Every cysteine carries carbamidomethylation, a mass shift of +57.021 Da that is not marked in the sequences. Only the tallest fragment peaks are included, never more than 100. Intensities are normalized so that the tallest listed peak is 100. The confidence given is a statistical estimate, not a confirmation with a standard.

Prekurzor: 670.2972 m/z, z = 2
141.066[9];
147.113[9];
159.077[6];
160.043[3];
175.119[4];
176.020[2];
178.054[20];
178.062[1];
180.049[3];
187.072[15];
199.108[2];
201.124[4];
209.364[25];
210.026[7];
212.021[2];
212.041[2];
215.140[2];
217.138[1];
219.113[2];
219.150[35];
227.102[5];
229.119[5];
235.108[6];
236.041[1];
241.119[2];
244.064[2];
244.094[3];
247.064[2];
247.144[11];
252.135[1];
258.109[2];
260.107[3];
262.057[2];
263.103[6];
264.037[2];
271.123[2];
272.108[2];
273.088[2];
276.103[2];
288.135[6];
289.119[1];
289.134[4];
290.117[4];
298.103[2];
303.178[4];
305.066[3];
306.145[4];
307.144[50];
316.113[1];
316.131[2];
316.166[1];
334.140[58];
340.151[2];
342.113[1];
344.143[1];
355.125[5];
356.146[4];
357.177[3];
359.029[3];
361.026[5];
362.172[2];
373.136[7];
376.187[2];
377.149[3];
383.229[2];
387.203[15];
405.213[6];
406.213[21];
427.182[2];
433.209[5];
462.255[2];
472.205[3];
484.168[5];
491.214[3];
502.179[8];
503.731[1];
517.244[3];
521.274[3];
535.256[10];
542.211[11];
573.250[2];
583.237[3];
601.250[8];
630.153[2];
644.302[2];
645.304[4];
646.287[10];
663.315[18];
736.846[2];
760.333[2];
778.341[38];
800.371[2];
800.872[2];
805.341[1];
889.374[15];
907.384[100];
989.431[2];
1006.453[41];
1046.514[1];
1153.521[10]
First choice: ADFVEDQEVCK - 99%
Chemical formula: C56H86N14O22S; Theoretical neutral mass: 1338.5762 Da; Intensity explained: 72%; Cleavages seen: 9 of 10; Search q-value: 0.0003; Source protein: Albumin (Alb, P07724); Position in protein: 331-341; Organism: Mus musculus
Ions assigned:
- y7, 907.384
- b3, 334.140
- y2, 307.144
- y8, 1006.453
- y6, 778.341
- int(FV-CO), 219.150
- y3, 406.213
- y5, 663.315
- y7-H2O, 889.374
- b2, 187.072
- int(FV), 247.144
- y4, 535.256
- y5-NH3, 646.287
- y9, 1153.521
- y1, 147.113
- int(EDQE), 502.179
- int(EDQ), 373.136
- a2, 159.077
- int(DF-CO), 235.108
- a4, 405.213
- int(DF), 263.103
- int(EDQ-H2O), 355.125
- b4, 433.209
- int(VE), 229.119
- y2-H2O, 289.134
- y5-H2O, 645.304
- a3, 306.145
- y2-NH3, 290.117
- int(VE-CO), 201.124
- int(DQ), 244.094
- int(VEDQ), 472.205
- y4-H2O, 517.244
- int(QEV), 357.177
- int(VC), 260.107
- int(DFVE), 491.214
- int(QE), 258.109
- int(FVE), 376.187
- b3-H2O, 316.131
- int(DFV), 362.172
- y8-NH3, 989.431
- y6-H2O, 760.333
- b7, 805.341
- y8(2+), 503.731
- int(VED), 344.143

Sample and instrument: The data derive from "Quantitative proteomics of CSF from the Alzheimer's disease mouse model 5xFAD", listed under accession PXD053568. Sample origin: Mus musculus. Conditions of this sample: material: cerebrospinal fluid. Digestion was done with trypsin. Fragmentation by HCD; spectra measured on Q Exactive HF.